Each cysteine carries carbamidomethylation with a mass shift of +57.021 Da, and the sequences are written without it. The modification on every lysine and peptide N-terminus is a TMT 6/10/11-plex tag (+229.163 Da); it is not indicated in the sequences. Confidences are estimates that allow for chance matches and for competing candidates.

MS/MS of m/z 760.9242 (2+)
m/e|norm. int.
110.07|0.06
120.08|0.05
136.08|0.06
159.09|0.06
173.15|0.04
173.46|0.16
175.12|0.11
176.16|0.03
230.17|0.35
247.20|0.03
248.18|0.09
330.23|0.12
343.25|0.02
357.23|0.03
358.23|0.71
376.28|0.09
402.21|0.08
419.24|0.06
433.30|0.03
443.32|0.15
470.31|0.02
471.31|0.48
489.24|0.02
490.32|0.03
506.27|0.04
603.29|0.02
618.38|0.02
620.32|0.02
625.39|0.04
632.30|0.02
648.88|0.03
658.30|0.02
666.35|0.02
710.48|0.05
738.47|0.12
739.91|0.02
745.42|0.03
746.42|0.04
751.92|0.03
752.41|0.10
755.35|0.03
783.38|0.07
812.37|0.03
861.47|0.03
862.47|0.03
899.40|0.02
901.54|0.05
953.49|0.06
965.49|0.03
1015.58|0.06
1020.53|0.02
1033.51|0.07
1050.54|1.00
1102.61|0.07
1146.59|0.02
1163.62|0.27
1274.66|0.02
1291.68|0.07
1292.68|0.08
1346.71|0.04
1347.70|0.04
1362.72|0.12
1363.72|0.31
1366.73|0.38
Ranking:
- QIPGIYNSPFR (very high)
Formula: C68[13C]4H110N17[15N]O18 | Share of listed intensity explained: 67% | Source protein: Spermatogenesis-associated protein 17 (SPATA17, Q96L03) | Residues the ladder does not order: P9-F10
Interpreted peaks: y(9) 1050.54 | b(1) 358.23 | b(2) 471.31 | whole tag 230.17 | y(10) 1163.62 | a(2) 443.32 | a(1) 330.23 | b(5) 738.47 | y(1) 175.12 | p-NH3^2 752.41 | y(3)-NH3 402.21 | y(9)-NH3 1033.51 | b(8) 1102.61 | y(6) 783.38 | y(8) 953.49 | y(3) 419.24 | b(7) 1015.58 | Y immonium 136.08 | F immonium 120.08 | a(5) 710.48 | b(6) 901.54 | y(4) 506.27 | b(4) 625.39 | p-H2O^2 751.92 | y(10)-NH3 1146.59 | y(5)-NH3 603.29 | y(4)-NH3 489.24 | PGIYNS internal 632.30 | y(5) 620.32

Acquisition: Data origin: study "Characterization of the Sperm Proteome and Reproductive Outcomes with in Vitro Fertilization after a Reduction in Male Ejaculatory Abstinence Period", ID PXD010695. Origin (species): Homo sapiens. The sample: material: sperm from semen; clinical group: normal. Cleaved with trypsin. Setup: Orbitrap Fusion, HCD.